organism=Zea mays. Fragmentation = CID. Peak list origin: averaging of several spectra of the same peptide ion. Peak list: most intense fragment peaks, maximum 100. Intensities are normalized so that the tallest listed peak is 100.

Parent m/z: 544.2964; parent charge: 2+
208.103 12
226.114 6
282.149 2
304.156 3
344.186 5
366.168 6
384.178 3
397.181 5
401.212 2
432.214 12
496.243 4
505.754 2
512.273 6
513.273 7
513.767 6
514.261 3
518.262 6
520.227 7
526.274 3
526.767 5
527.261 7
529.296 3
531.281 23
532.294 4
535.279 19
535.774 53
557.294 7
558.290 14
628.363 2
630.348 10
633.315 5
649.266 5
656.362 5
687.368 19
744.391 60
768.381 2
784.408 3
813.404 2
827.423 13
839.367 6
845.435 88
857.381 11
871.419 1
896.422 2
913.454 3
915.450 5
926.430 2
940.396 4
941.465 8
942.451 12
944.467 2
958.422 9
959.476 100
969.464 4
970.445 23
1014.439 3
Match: KNTGGVVQER (0.99)
Mods: none
Elemental formula: C44H78N16O16
Theoretical neutral mass: 1086.5782 Da
Backbone bonds with an ion: 9 of 9
Marked peaks:
304.16 y2
432.21 y3
531.28 y4
630.35 y5
687.37 y6
744.39 y7
845.44 y8
959.48 y9
344.19 b3
401.21 b4
557.29 b6
656.36 b7
913.45 b9
513.27 y4-18
827.42 y8-18
941.47 y9-18
942.45 y9-17
226.11 b2-17
384.18 b4-17
896.42 b9-17
529.30 a6
628.36 a7
535.28 parent-18^2
535.77 parent-17^2